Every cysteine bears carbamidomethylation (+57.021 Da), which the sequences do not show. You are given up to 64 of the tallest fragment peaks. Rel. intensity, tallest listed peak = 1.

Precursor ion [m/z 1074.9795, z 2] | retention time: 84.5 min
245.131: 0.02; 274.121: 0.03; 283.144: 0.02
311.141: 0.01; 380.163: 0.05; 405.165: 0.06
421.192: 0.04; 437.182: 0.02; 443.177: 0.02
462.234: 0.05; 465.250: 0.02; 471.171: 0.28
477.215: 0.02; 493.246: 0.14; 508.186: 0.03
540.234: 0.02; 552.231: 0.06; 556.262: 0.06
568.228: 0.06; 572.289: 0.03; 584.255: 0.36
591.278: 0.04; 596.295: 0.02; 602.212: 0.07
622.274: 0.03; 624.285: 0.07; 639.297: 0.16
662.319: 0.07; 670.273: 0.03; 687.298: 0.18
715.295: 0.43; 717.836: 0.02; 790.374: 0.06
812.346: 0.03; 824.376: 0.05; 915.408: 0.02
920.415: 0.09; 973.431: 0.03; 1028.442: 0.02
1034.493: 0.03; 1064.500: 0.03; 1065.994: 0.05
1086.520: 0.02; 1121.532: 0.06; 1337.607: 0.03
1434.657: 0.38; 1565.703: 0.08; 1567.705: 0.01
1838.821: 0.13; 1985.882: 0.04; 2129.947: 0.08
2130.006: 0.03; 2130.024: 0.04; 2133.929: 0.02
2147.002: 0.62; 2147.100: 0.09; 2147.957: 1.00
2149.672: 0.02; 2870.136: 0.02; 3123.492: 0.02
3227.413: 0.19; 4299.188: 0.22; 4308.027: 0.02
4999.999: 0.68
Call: YFCLMPSESLMQAEWEK (confidence 99%)
Mods: only the fixed ones | Theoretical neutral mass: 2147.9366 Da | Matched intensity: 38% | Neutral mass: 2147.944 Da | Residues whose order the peaks leave open: S7-E8, L10-M11, W15-K17
Annotated peaks:
245.131: 0.02 <?>; 274.121: 0.03 <?>; 283.144: 0.02 <a2>
311.141: 0.01 <b2>; 380.163: 0.05 <?>; 405.165: 0.06 <int(CLM)>
421.192: 0.04 <int(FCL)>; 437.182: 0.02 <?>; 443.177: 0.02 <a3>
462.234: 0.05 <y3>; 465.250: 0.02 <?>; 471.171: 0.28 <b3>
477.215: 0.02 <?>; 493.246: 0.14 <?>; 508.186: 0.03 <?>
540.234: 0.02 <?>; 552.231: 0.06 <int(FCLM)>; 556.262: 0.06 <a4>
568.228: 0.06 <?>; 572.289: 0.03 <?>; 584.255: 0.36 <b4>
591.278: 0.04 <y4>; 596.295: 0.02 <?>; 602.212: 0.07 <?>
622.274: 0.03 <?>; 624.285: 0.07 <?>; 639.297: 0.16 <?>
662.319: 0.07 <y5>; 670.273: 0.03 <?>; 687.298: 0.18 <a5>
715.295: 0.43 <b5>; 717.836: 0.02 <y12++>; 790.374: 0.06 <y6>
812.346: 0.03 <b6>; 824.376: 0.05 <?>; 915.408: 0.02 <?>
920.415: 0.09 <?>; 973.431: 0.03 <?>; 1028.442: 0.02 <?>
1034.493: 0.03 <y8>; 1064.500: 0.03 <?>; 1065.994: 0.05 <?>
1086.520: 0.02 <?>; 1121.532: 0.06 <y9>; 1337.607: 0.03 <y11>
1434.657: 0.38 <y12>; 1565.703: 0.08 <y13>; 1567.705: 0.01 <?>
1838.821: 0.13 <y15>; 1985.882: 0.04 <y16>; 2129.947: 0.08 <?>
2130.006: 0.03 <?>; 2130.024: 0.04 <?>; 2133.929: 0.02 <?>
2147.002: 0.62 <?>; 2147.100: 0.09 <?>; 2147.957: 1.00 <?>
2149.672: 0.02 <?>; 2870.136: 0.02 <?>; 3123.492: 0.02 <?>
3227.413: 0.19 <?>; 4299.188: 0.22 <?>; 4308.027: 0.02 <?>
4999.999: 0.68 <?>

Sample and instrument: Taxon: Adineta vaga. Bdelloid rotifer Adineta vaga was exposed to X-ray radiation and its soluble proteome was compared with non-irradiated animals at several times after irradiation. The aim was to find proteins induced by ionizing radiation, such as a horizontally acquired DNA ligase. Conditions of this sample: material: whole animal soluble protein extract. Digestion of the proteins employed trypsin. Which instrument? timsTOF Pro.